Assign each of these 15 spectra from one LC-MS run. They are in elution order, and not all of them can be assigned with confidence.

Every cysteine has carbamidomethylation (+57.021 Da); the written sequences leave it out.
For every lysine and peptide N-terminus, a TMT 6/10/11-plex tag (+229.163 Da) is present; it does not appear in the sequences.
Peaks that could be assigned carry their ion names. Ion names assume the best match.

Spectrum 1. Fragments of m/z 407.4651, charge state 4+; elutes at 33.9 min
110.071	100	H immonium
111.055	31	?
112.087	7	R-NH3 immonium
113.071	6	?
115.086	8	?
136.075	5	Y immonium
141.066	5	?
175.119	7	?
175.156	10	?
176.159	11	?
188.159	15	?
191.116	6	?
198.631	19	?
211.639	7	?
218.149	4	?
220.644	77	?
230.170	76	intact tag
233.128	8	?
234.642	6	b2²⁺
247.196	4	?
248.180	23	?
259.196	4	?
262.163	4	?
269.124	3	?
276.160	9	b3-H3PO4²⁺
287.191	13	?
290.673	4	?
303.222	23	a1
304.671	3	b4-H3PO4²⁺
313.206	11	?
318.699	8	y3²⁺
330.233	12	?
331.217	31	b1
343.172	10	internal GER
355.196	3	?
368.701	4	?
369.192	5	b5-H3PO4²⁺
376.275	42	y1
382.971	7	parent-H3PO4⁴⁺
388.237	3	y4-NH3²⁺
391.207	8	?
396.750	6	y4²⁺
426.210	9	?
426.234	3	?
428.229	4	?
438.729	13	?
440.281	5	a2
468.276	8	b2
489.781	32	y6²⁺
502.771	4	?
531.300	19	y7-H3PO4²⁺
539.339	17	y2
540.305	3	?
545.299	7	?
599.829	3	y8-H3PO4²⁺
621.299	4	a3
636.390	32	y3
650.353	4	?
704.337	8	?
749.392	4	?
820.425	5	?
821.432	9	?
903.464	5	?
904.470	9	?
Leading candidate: THT(ph)GERPYK (confident)
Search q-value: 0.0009
Measured neutral mass: 1625.831 Da

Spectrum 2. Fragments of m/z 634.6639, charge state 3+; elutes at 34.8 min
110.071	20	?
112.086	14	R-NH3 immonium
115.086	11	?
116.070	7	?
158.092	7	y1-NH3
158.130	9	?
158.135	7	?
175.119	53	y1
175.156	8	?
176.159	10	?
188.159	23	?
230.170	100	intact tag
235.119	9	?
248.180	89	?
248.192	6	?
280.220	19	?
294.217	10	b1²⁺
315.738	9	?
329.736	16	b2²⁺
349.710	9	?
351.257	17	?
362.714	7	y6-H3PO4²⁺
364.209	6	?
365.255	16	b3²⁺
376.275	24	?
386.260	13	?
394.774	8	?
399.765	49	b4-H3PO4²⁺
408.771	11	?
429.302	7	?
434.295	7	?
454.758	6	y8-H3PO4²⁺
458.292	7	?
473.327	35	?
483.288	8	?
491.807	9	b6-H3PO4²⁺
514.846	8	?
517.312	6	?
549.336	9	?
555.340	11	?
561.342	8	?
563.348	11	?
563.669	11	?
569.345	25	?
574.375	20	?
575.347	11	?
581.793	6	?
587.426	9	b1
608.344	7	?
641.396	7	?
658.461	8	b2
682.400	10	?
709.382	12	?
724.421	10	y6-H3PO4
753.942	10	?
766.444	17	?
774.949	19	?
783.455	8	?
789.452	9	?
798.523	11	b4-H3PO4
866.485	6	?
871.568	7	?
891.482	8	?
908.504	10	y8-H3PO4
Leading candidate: KAAS(ph)PSPQS(ph)VRR (fairly confident) / KAAS(ph)PS(ph)PQSVRR (doubtful)
From protein: Serine/arginine repetitive matrix protein 1 (SRRM1, Q8IYB3)
Taxon: Homo sapiens
Measured neutral mass: 1900.970 Da

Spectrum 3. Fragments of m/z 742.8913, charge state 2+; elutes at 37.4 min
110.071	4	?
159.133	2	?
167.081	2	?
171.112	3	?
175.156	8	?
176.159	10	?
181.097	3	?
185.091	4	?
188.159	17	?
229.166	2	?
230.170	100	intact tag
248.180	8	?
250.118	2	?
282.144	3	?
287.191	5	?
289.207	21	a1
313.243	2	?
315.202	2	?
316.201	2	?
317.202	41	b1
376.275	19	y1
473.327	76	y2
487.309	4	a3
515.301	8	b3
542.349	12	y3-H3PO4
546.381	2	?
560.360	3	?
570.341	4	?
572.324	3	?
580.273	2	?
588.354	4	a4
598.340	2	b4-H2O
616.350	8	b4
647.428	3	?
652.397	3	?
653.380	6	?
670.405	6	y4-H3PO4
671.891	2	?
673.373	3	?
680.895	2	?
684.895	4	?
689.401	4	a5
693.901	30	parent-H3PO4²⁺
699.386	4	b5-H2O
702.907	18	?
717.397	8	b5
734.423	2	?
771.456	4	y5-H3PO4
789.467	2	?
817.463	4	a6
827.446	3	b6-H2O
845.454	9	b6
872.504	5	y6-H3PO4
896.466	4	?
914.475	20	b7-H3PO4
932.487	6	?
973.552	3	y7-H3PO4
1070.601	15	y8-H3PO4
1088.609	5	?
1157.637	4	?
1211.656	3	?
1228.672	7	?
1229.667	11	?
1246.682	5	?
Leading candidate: SPTTTQS(ph)PK (confident)
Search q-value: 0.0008
From protein: E3 ubiquitin-protein ligase TRIP12 (TRIP12, Q14669)
Taxon: Homo sapiens
Measured neutral mass: 1483.768 Da

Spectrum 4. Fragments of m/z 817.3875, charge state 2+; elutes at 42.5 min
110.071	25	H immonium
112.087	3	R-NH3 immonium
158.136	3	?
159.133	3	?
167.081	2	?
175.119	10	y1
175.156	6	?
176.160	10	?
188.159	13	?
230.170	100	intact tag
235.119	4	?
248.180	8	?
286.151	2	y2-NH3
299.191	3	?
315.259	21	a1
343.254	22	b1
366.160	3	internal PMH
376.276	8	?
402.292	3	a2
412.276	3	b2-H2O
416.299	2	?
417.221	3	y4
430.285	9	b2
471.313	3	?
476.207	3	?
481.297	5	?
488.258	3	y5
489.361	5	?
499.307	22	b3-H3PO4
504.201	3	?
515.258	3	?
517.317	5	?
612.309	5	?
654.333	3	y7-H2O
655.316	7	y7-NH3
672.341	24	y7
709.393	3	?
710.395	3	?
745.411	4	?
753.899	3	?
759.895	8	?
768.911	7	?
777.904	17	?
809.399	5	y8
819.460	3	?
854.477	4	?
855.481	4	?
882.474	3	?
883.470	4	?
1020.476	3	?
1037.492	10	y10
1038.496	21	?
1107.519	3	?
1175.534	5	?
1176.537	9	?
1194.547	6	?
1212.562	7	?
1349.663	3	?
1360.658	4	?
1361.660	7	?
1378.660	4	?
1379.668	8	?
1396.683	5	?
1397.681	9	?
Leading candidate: ISS(ph)PMHPSAGGQR (confident)
From protein: Transcription elongation factor SPT5 (SUPT5H, O00267)
Taxon: Homo sapiens
Measured neutral mass: 1632.760 Da

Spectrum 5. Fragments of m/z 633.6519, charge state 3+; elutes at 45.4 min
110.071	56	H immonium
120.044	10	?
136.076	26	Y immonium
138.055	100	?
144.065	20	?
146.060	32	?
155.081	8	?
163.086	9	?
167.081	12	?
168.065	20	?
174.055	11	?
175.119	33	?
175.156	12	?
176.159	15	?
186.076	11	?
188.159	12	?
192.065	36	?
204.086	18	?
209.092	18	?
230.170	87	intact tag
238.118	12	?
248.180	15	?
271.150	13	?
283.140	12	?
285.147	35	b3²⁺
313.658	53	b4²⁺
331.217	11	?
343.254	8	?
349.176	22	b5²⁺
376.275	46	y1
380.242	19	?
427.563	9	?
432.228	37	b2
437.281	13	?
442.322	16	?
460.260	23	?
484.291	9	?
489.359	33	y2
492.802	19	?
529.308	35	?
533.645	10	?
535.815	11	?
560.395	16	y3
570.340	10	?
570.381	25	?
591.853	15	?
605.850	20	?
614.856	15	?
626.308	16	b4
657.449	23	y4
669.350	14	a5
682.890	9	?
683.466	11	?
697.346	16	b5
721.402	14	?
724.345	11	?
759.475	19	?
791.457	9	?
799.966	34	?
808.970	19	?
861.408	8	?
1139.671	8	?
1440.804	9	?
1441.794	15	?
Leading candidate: SDHGAYSQS(ph)PAIK (leaning) / SDHGAY(ph)SQSPAIK (doubtful) / SDHGAYS(ph)QSPAIK (doubtful)
From protein: DDB1- and CUL4-associated factor 1 (DCAF1, Q9Y4B6)
Taxon: Homo sapiens
Measured neutral mass: 1897.934 Da

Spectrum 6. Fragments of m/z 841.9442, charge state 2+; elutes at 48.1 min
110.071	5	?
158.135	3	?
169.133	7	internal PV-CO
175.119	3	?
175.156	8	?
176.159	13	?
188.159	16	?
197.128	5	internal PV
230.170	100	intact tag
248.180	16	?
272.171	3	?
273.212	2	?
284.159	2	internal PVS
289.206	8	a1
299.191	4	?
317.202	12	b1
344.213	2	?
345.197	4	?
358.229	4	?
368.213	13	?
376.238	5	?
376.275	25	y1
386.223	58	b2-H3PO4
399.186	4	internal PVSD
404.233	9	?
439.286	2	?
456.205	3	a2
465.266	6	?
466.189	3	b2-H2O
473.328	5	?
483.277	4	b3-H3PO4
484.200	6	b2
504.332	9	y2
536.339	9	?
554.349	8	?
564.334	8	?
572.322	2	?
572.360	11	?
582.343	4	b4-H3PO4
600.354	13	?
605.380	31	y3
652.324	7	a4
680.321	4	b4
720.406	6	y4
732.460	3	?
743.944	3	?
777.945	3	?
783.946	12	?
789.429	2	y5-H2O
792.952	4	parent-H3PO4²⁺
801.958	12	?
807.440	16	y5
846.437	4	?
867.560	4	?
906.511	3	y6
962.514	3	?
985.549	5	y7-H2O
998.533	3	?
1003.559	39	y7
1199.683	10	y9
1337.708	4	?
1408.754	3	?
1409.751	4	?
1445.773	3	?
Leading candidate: SS(ph)PVPVSDTQK (confident)
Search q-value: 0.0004
From protein: Nucleolar protein 8 (NOL8, Q76FK4)
Taxon: Homo sapiens
Measured neutral mass: 1681.874 Da

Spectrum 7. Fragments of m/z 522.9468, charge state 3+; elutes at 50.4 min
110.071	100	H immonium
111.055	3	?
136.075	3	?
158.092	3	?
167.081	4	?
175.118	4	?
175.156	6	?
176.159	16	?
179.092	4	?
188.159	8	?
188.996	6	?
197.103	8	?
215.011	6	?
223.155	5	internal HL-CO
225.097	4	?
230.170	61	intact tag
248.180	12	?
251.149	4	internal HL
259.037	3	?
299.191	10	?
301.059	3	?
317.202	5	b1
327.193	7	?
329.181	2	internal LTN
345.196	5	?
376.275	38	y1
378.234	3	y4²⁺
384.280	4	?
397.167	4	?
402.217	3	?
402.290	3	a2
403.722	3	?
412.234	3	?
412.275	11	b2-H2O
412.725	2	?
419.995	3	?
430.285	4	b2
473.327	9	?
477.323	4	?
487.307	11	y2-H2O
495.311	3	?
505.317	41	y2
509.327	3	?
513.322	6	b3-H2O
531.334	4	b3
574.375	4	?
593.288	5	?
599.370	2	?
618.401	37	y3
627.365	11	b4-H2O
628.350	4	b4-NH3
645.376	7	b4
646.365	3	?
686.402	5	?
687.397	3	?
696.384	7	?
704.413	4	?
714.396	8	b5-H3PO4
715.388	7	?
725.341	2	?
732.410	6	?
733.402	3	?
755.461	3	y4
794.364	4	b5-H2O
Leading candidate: SLTNS(ph)HLEK (leaning) / SLT(ph)NSHLEK (doubtful) / S(ph)LTNSHLEK (doubtful)
From protein: Sodium-coupled neutral amino acid symporter 1 (SLC38A1, Q9H2H9)
Taxon: Homo sapiens
Measured neutral mass: 1565.819 Da

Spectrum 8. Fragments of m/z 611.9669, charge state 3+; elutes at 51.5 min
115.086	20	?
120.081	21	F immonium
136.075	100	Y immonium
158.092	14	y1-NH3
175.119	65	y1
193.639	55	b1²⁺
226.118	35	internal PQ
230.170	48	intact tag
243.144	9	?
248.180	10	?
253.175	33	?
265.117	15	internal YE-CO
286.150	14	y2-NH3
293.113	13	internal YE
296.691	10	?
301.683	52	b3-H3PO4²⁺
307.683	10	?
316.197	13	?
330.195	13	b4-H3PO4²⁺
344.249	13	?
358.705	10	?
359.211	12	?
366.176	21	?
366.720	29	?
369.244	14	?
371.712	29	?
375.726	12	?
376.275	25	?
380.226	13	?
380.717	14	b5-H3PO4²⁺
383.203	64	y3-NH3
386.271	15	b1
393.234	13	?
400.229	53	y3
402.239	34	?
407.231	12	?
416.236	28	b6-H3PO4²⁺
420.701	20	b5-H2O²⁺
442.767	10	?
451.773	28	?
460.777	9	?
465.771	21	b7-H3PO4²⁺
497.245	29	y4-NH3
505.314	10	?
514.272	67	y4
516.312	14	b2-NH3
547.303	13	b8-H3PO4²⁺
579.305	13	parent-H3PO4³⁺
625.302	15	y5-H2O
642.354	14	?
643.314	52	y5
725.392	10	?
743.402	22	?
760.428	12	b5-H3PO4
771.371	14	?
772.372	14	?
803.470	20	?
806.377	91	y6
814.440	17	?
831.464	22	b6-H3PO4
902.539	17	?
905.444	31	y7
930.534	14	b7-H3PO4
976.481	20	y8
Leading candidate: RFS(ph)GTAVYENPQR (confident)
From protein: Zinc finger protein 518A (ZNF518A, Q6AHZ1)
Taxon: Homo sapiens
Measured neutral mass: 1832.879 Da

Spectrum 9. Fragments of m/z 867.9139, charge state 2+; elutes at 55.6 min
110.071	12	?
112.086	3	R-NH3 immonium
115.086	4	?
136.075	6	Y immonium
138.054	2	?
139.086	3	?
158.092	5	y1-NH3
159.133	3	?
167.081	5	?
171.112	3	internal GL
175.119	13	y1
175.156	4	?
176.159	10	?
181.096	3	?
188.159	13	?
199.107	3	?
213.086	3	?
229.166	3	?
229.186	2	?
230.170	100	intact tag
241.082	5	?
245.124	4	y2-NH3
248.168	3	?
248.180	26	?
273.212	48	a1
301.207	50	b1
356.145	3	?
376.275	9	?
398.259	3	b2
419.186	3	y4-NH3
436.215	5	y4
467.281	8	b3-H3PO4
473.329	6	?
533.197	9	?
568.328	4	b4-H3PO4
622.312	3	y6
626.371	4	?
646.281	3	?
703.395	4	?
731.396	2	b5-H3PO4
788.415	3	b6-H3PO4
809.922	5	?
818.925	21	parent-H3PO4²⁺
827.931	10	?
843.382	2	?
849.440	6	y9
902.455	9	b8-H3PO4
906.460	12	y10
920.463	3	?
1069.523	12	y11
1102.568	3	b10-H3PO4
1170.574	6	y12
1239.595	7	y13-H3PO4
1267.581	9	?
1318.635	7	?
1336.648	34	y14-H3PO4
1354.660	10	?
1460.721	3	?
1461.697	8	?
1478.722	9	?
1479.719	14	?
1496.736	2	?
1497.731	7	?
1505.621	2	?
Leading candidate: APS(ph)TYGGGLSVSSSR (confident)
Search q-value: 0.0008
From protein: Keratin, type I cytoskeletal 14 (KRT14, P02533)
Taxon: Homo sapiens
Measured neutral mass: 1733.813 Da

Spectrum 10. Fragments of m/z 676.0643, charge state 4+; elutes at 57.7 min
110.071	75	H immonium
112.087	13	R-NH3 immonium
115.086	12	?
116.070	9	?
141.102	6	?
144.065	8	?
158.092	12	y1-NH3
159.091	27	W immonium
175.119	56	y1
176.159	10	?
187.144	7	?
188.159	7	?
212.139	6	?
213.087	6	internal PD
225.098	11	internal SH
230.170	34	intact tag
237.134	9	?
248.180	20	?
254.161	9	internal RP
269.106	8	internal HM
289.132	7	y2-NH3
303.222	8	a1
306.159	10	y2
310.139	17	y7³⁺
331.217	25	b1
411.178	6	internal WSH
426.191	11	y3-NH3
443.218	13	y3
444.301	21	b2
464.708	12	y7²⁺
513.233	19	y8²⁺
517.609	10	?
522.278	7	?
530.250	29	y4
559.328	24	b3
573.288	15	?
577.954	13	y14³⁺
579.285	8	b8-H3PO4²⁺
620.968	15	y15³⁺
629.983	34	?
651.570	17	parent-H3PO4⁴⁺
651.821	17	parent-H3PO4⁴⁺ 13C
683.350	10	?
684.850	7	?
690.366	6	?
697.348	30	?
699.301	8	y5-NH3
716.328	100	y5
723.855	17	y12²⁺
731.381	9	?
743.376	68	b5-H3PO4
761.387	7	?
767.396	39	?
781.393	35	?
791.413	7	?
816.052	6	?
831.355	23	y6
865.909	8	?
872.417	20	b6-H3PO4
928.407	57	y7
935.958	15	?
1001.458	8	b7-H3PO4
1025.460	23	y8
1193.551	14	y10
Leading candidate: TLDS(ph)DEERPRPAPPDWSHMR (confident)
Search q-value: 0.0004
From protein: HIRA-interacting protein 3 (HIRIP3, Q9BW71)
Taxon: Homo sapiens
Measured neutral mass: 2700.228 Da

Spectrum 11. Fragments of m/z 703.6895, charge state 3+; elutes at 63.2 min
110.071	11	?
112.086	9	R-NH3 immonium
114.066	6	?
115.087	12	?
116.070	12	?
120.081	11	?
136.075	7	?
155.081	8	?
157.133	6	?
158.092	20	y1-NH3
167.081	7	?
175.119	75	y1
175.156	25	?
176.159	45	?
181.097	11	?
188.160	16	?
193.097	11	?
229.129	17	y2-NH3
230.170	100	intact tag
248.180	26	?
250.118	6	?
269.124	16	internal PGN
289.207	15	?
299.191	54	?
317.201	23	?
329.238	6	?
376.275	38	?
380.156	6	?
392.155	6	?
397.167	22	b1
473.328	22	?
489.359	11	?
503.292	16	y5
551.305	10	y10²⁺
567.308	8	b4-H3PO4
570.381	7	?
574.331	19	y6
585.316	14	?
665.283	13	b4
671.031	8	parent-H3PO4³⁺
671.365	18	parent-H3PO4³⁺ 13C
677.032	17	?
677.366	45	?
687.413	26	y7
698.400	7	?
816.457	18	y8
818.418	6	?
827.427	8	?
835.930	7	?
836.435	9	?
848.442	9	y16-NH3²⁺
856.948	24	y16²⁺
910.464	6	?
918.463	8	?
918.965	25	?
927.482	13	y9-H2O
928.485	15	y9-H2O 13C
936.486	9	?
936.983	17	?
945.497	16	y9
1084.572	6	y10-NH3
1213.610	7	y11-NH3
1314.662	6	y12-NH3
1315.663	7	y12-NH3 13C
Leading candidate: S(ph)PGNLTEREELAGSLAR (confident)
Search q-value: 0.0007
From protein: Sharpin (SHARPIN, Q9H0F6)
Taxon: Homo sapiens
Measured neutral mass: 2108.047 Da

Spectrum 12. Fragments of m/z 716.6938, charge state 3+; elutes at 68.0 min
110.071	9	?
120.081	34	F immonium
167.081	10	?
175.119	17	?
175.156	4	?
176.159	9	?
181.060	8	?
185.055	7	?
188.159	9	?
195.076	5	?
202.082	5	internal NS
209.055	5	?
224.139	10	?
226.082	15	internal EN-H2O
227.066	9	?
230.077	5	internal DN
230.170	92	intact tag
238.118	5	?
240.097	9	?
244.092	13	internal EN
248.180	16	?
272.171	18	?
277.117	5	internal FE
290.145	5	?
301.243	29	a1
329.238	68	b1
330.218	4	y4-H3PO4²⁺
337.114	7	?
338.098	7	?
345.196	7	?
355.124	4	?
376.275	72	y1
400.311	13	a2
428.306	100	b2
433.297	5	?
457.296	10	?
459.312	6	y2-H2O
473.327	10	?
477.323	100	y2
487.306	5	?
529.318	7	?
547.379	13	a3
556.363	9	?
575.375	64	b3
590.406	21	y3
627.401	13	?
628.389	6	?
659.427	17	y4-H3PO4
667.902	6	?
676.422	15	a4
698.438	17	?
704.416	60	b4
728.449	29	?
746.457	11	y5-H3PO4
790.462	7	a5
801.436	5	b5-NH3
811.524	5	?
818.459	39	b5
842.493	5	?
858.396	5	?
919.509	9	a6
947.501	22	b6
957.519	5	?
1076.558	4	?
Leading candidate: VVFENEQDNSS(ph)LTK (fairly confident) / VVFENEQDNS(ph)SLTK (doubtful)
From protein: Bridge-like lipid transfer protein family member 1 (BLTP1, Q2LD37)
Taxon: Homo sapiens
Measured neutral mass: 2147.060 Da

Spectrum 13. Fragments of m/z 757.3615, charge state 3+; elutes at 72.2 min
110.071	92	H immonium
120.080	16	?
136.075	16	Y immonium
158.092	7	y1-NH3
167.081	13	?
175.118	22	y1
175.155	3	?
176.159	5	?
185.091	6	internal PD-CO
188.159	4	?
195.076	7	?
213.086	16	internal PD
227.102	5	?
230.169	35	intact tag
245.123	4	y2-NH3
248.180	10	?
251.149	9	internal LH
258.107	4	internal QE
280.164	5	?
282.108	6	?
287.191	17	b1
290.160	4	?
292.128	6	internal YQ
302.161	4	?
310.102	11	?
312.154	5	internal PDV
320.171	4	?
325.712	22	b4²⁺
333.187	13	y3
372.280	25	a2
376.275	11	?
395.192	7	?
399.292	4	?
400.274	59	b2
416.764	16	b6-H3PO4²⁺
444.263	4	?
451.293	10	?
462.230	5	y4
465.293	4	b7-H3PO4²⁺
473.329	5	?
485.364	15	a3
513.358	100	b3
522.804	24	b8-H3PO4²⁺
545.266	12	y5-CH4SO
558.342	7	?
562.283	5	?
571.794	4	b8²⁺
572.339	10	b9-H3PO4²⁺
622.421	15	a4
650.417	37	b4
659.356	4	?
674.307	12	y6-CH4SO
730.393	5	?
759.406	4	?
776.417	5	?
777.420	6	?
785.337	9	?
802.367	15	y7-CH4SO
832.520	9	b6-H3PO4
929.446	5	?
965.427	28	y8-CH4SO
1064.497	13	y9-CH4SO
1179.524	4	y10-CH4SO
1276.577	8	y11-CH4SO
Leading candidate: GILHLS(ph)PDVYQEM(ox)EASR (confident)
From protein: Double-stranded RNA-binding protein Staufen homolog 2 (STAU2, Q9NUL3)
Taxon: Homo sapiens
Measured neutral mass: 2269.063 Da

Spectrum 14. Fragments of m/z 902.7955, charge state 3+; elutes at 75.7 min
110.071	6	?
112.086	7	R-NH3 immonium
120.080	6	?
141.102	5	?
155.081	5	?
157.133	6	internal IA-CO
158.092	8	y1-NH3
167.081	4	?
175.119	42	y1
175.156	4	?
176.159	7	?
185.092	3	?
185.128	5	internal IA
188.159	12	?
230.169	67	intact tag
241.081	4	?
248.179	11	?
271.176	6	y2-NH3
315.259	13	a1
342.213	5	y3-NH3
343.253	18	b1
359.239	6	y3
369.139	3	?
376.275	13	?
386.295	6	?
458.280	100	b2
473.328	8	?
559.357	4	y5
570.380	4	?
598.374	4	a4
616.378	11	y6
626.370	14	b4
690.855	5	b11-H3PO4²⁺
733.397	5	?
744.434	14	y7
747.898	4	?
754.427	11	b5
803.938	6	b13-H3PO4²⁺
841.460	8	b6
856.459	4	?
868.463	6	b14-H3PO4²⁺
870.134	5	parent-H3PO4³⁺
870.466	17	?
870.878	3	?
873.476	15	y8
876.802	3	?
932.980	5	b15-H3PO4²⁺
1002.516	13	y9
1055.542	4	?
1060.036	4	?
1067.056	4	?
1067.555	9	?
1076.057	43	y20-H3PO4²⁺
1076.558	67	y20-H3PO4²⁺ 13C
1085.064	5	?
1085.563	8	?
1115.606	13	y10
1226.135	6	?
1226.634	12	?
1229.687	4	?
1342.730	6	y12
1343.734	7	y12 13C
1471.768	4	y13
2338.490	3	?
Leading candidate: LDPAQSAS(ph)RENLLEEQGSIALR (fairly confident) / LDPAQS(ph)ASRENLLEEQGSIALR (doubtful)
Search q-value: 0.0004
From protein: Spectrin alpha chain, non-erythrocytic 1 (SPTAN1, Q13813)
Taxon: Homo sapiens
Measured neutral mass: 2705.365 Da

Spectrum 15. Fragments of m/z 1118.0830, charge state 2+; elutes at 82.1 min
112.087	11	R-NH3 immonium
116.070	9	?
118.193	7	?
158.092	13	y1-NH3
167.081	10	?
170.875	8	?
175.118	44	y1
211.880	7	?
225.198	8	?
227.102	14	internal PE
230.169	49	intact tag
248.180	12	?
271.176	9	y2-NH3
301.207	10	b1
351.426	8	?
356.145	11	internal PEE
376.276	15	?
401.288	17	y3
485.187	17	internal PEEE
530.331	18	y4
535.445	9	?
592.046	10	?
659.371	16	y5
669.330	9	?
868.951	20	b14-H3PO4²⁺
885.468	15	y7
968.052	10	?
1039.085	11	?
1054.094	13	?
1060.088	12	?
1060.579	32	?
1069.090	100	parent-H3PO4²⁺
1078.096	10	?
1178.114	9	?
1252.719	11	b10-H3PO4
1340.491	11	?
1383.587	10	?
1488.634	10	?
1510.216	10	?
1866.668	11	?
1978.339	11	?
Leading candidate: AS(ph)SRLENLGIPEEELLR (tentative) / ASS(ph)RLENLGIPEEELLR (tentative)
From protein: Protein Dr1 (DR1, Q01658)
Taxon: Homo sapiens
Measured neutral mass: 2234.151 Da

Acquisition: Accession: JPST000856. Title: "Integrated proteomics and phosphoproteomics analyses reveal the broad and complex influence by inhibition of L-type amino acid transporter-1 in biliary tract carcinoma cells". Source species: Homo sapiens. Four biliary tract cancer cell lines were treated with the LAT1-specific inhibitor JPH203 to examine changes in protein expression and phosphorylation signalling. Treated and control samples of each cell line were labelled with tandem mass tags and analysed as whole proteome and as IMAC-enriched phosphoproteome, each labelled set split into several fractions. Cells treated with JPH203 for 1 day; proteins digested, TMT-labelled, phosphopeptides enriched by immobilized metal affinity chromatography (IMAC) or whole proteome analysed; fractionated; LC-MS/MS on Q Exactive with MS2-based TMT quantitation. enzyme=trypsin. Run on Q Exactive.